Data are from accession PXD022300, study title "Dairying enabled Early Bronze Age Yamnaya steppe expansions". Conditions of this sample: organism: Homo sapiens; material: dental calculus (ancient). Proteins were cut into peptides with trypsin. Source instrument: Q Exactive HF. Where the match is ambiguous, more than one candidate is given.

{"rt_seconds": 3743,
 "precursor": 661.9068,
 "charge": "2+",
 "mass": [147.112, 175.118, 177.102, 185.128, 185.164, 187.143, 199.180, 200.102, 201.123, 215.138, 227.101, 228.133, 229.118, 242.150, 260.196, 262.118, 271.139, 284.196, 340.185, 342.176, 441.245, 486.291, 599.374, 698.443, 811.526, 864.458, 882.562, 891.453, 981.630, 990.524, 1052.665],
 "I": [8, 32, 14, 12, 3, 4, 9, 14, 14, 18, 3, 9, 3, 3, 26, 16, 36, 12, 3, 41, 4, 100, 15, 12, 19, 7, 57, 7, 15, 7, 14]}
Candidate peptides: {"AAQAVALVLPELK": "50%", "AAQAVALVIPELK": "50%"}
The sequence fits with Ile and with Leu.
Observed mass: 1321.799 Da
Interpreted peaks under the best match: y4 (486.291); y8 (882.562); b4 (342.176); b3 (271.139); y2 (260.196); y7 (811.526); y5 (599.374); y9 (981.630); int. AQ (200.102); y10 (1052.665); y6 (698.443); int. AL (185.128); int. VAL (284.196); y1 (147.112); b5 (441.245); int. LPE (340.185); int. AVA (242.150); int. PE (227.101)